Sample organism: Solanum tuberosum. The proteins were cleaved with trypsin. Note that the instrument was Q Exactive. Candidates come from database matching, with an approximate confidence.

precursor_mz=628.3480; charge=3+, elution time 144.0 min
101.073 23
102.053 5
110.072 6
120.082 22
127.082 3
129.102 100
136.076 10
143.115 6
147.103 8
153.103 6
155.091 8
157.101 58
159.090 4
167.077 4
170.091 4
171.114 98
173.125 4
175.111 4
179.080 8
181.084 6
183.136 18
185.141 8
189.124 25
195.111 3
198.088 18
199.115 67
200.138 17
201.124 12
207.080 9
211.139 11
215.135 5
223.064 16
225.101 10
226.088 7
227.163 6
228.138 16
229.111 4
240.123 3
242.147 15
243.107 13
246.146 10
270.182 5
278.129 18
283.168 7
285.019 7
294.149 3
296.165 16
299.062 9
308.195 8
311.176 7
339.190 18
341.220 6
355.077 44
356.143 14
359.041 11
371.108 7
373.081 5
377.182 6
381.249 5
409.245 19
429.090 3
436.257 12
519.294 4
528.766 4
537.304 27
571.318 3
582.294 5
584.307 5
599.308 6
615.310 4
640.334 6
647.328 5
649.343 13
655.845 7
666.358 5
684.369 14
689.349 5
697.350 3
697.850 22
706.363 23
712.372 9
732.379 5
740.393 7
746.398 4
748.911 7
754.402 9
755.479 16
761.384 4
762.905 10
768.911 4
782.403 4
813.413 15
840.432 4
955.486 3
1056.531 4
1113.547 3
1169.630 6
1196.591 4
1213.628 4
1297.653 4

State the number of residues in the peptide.
17 residues in total.

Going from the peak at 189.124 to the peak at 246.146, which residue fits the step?
The gap amounts to 57.022; the matching residue is glycine (G) at residue mass 57.021.

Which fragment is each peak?
y2 +VA	189.124
y3 +G	246.146
b3 +TPP	296.165
b4 +L	409.245
b5 +Q	537.304
b6 +F	684.369
b7 +E	813.413
b9 +KD	1056.531
b9^2	528.766
b10 +I	1169.630
b11 +Q	1297.653
b11^2	649.343
b12^2 +N	706.363
b13^2 +L	762.905
y4-18	341.220
b5-18	519.294
b6-18	666.358
b11-18^2	640.334
b12-18^2	697.350
b12-17^2	697.850
b13-17^2	754.402
a2	171.114
a4	381.249
internal-LGV	270.182
internal-PPL	308.195
internal-PPLQ	436.257
internal-PLQFE	615.310
imm(F)	120.082

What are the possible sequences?
TPPLQFEKDIQNLLGVA
Conf.: confident, 99%

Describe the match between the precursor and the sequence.
Theoretical m/z = 628.3473, thus error = +1.1 ppm.

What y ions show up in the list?
y2 and y3.

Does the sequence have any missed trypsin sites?
The count is 1, after K8.